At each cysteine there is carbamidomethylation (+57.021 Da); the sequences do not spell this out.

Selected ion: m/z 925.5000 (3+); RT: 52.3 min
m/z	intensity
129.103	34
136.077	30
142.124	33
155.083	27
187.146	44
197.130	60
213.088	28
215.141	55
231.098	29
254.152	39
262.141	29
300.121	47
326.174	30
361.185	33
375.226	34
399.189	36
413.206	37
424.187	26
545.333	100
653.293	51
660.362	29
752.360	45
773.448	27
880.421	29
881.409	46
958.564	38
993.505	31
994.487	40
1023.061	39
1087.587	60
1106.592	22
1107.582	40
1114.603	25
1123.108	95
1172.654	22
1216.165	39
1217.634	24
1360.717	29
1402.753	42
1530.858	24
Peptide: ITESVAETAQTIKKSVEEGKIDGIID (prob. 90%)
PTMs: none; Theoretical neutral mass: 2773.4597 Da; Precursor error: +6.7 ppm; Bond coverage: 9 of 25; Organism: Homo sapiens; Precursor neutral mass: 2773.478 Da; Order taken from the database: I1-T2, T8-I12, K14-G19, K20-D26
Identified fragments: 1123.108 (y21²⁺); 197.130 (b2-H2O); 1087.587 (y20²⁺); 215.141 (b2); 187.146 (a2); 1402.753 (y13); 1023.061 (y19²⁺); 1216.165 (y23²⁺); 413.206 (b4-H2O); 326.174 (b3-H2O); 773.448 (y7); 1114.603 (y21-NH3²⁺); 1530.858 (y14); 1172.654 (y22²⁺)

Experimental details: This one is from Homo sapiens. How were the ions fragmented? By HCD.